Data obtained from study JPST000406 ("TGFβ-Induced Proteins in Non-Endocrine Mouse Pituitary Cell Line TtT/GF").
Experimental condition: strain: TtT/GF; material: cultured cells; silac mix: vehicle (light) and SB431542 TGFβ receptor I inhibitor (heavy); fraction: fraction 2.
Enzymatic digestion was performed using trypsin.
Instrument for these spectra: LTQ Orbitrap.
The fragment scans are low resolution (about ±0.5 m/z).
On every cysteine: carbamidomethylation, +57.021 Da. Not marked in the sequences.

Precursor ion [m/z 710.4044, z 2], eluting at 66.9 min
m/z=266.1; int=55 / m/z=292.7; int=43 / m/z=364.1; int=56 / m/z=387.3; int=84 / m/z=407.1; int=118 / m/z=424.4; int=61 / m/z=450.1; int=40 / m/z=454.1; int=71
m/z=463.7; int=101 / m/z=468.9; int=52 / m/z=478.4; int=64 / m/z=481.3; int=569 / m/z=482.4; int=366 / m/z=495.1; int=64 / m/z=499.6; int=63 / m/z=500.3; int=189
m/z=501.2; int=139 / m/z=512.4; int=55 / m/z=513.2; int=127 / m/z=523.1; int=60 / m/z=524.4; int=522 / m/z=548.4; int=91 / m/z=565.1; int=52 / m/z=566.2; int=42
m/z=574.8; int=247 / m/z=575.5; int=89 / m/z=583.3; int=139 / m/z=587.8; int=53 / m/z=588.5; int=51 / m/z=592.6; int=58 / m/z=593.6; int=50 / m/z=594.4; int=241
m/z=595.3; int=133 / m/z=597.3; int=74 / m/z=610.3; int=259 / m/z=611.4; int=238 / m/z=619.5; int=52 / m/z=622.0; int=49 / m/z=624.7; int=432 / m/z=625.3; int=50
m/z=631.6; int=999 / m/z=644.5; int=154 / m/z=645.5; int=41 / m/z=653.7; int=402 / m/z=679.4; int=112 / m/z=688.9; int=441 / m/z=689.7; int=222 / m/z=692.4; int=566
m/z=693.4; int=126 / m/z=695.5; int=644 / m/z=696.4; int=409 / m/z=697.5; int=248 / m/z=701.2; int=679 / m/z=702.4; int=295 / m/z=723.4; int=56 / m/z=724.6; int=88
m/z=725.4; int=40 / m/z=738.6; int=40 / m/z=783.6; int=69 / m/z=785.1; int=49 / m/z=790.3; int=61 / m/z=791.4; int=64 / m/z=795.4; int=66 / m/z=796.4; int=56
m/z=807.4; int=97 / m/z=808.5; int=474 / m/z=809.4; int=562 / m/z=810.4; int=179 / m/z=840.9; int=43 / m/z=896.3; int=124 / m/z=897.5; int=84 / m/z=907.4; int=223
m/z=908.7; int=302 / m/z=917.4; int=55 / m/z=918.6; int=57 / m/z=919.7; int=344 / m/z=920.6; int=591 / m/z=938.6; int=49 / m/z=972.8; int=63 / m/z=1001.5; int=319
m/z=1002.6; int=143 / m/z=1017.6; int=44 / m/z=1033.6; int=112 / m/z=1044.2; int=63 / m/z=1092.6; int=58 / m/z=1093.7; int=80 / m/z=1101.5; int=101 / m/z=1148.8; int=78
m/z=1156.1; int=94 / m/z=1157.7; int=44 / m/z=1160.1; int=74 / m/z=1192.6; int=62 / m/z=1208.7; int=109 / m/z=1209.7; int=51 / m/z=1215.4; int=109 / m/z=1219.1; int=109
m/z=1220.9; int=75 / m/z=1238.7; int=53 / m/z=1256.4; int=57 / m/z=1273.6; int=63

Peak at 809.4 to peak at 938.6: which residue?
A difference of 129.2 is observed; it matches glutamate (E), residue mass 129.0.

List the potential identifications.
SLGEIPIVESEIK(+6), 98%

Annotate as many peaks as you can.
y2 at 266.1 | b4 at 387.3 | b5 at 500.3 | y5-NH3 at 594.4 | b6 at 597.3 | parent-H2O++ at 701.2 | b8-H2O at 791.4 | b8 at 809.4 | b8 M+1 at 810.4 | y8 at 920.6 | b9 at 938.6 | y9 at 1033.6

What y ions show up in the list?
y2, y8 and y9.

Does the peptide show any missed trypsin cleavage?
None were missed.

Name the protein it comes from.
Coatomer subunit beta (Copb1, Q9JIF7), residues 482 to 494.